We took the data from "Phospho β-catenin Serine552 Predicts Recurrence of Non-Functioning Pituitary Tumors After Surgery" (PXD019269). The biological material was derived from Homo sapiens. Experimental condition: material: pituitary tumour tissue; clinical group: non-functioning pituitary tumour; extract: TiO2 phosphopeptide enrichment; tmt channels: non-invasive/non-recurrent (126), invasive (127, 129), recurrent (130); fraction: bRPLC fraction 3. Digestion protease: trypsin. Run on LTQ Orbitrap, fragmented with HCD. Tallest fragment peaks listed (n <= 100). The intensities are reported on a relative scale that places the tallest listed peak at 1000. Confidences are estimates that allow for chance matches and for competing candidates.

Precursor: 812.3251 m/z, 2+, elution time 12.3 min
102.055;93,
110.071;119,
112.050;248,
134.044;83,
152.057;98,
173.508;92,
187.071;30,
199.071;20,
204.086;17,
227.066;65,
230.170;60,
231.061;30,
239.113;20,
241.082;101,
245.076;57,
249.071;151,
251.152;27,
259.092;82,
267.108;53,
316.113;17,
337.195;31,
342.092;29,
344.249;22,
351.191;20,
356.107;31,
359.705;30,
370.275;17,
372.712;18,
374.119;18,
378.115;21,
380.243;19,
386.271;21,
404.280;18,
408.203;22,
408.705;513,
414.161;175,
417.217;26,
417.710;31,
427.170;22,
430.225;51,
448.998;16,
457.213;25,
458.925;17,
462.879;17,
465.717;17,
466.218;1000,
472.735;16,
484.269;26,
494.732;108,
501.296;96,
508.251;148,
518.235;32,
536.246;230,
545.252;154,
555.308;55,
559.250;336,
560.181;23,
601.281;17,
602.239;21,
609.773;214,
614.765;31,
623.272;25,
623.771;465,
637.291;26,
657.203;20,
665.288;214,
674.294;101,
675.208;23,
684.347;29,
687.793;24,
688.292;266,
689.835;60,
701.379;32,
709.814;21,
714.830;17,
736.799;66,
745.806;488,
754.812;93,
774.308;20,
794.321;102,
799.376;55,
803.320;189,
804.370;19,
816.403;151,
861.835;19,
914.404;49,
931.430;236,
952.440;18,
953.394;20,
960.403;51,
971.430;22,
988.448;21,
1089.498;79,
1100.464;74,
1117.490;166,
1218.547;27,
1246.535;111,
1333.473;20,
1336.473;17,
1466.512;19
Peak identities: 134.044 y(1), 249.071 y(2), 378.115 y(3), 386.271 b(1), 501.296 b(2), 701.379 b(4), 816.403 b(5), 931.430 b(6), 466.218 b(6)++, 988.448 b(7), 494.732 b(7)++, 1117.490 b(8), 559.250 b(8)++, 1246.535 b(9), 623.771 b(9)++, 688.292 b(10)++, 745.806 b(11)++, 231.061 y(2)-H2O, 675.208 y(6)-H2O, 484.269 b(2)-NH3, 555.308 b(3)-NH3, 684.347 b(4)-NH3, 799.376 b(5)-NH3, 914.404 b(6)-NH3, 457.213 b(6)-H2O++, 971.430 b(7)-NH3, 1100.464 b(8)-NH3, 614.765 b(9)-H2O++, 736.799 b(11)-H2O++, 1089.498 a(8), 1218.547 a(9), 803.320 parent-H2O++, 187.071 internal DA, 227.066 internal ED-H2O, 241.082 internal EE-H2O, 245.076 internal ED, 259.092 internal EE, 316.113 internal DAE, 356.107 internal EED-H2O, 374.119 internal EED, 102.055 immonium E, 230.170 intact tag
Call: [TMT6plex]-RDAEDDGEEEDD - very strong
Mods: a TMT 6/10/11-plex tag on the N-terminus
Chemical formula: C59[13C]4H95N16[15N]O33
Monoisotopic mass: 1622.6383 Da
Precursor error: -1.6 ppm
Share of listed intensity explained: 59%
Backbone bonds with an ion: 10 of 11
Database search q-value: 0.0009
From protein: Acidic leucine-rich nuclear phosphoprotein 32 family member E (ANP32E, Q9BTT0)
Location: 257-268
Species: Homo sapiens
Measured neutral mass: 1622.636 Da
Order not fixed by the main ion series: A3-E4